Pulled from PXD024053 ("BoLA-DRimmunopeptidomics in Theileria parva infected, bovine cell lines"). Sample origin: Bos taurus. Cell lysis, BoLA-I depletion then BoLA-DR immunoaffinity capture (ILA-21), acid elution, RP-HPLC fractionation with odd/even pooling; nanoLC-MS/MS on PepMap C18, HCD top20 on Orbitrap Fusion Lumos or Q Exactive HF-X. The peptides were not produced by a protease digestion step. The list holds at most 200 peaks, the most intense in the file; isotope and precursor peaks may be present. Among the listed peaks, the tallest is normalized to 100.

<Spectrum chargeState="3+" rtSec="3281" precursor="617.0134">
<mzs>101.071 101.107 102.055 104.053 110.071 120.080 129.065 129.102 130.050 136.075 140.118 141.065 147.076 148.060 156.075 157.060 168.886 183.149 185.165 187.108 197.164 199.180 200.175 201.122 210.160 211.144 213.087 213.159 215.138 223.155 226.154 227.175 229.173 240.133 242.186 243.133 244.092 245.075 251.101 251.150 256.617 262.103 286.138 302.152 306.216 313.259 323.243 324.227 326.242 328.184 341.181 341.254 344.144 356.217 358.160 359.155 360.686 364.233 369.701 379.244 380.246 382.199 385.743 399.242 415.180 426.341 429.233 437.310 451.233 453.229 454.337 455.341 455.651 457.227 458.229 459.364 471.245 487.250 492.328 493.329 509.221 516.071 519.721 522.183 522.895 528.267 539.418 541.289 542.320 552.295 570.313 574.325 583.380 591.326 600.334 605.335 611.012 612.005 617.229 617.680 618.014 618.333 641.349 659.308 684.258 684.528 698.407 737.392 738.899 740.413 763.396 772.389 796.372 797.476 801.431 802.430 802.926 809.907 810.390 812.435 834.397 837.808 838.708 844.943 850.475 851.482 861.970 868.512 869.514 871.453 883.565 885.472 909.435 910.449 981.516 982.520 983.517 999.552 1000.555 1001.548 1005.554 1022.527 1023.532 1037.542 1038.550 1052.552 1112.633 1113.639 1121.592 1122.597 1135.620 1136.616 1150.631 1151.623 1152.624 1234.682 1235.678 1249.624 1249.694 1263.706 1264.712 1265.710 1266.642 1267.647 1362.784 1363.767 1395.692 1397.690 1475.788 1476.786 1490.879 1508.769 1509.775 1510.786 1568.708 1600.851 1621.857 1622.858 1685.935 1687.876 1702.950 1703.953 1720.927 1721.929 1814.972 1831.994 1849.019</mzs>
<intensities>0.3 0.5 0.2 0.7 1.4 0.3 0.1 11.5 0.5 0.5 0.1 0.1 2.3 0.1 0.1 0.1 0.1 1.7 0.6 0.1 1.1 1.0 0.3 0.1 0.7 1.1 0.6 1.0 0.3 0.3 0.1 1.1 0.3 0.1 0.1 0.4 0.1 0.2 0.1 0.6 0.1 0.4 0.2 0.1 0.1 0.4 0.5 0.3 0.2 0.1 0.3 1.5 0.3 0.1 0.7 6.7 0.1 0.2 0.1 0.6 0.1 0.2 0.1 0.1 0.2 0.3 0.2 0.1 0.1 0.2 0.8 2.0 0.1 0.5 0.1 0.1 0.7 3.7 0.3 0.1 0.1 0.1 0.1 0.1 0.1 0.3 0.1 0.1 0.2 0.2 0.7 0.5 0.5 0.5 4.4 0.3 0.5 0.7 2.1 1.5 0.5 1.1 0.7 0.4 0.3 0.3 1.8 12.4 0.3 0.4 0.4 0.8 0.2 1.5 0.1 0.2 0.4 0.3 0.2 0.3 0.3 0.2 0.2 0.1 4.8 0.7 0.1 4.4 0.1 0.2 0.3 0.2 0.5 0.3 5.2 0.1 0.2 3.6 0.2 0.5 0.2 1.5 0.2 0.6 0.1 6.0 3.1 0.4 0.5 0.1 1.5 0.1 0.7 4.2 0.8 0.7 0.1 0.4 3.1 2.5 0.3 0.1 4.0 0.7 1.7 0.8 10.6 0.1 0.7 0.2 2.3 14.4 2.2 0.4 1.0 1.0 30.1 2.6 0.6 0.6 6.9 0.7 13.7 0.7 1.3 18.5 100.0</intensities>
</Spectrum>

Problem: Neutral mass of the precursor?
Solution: 1848.018 Da; that is (m/z − 1.00728) times 3.

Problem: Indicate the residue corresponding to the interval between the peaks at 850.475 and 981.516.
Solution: The peaks are 131.041 apart, matching methionine (M) with residue mass 131.040.

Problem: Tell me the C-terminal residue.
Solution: Glutamine (Q).

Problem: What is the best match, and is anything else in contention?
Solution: KVILEDVAMLHIKPDQ
Probability correct: 0.99

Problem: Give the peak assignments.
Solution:
101.071: imm Q
101.107: a_1
102.055: imm E
104.053: imm M
110.071: imm H
129.065: y_1-H2O
130.050: y_1-NH3
147.076: y_1
185.165: internal VI-CO
199.180: internal IL-CO
200.175: a_2
210.160: b_2-H2O
211.144: b_2-NH3
213.087: internal PD
213.159: internal VI
215.138: internal LE-CO
223.155: internal LH-CO
226.154: internal KP
227.175: internal IL
242.186: internal IK
243.133: internal LE
244.092: y_2-H2O
245.075: y_2-NH3
251.150: internal LH
262.103: y_2
286.138: internal DVA
302.152: internal VAM
313.259: a_3
323.243: b_3-H2O
324.227: b_3-NH3
326.242: internal VIL
341.181: internal KPD
341.254: b_3
344.144: internal EDV
356.217: internal ILE
358.160: internal LED
359.155: y_3
360.686: y_6-NH3++
364.233: internal LHI
379.244: internal HIK
380.246: internal HIK iso1
399.242: b_7++
415.180: internal EDVA
426.341: a_4
437.310: b_4-NH3
453.229: internal AMLH
454.337: b_4
457.227: internal LEDV
458.229: internal LEDV iso1
471.245: internal ILED
487.250: y_4
492.328: internal LHIK
493.329: internal LHIK iso1
541.289: y_14+++
583.380: b_5
600.334: y_5
611.012: precursor-H2O+++
698.407: b_6
737.392: y_6
797.476: b_7
802.430: y_14-H2O++
802.926: y_14-NH3++
850.475: y_7
851.482: y_7 iso1
868.512: b_8
869.514: b_8 iso1
981.516: y_8
982.520: y_8 iso1
999.552: b_9
1000.555: b_9 iso1
1052.552: y_9
1112.633: b_10
1113.639: b_10 iso1
1151.623: y_10
1152.624: y_10 iso1
1249.624: y_11-NH3
1249.694: b_11
1266.642: y_11
1267.647: y_11 iso1
1362.784: b_12
1395.692: y_12
1490.879: b_13
1508.769: y_13
1509.775: y_13 iso1
1510.786: y_13 iso2
1621.857: y_14
1622.858: y_14 iso1
1685.935: b_15-NH3
1702.950: b_15
1703.953: b_15 iso1
1720.927: y_15
1721.929: y_15 iso1
1849.019: precursor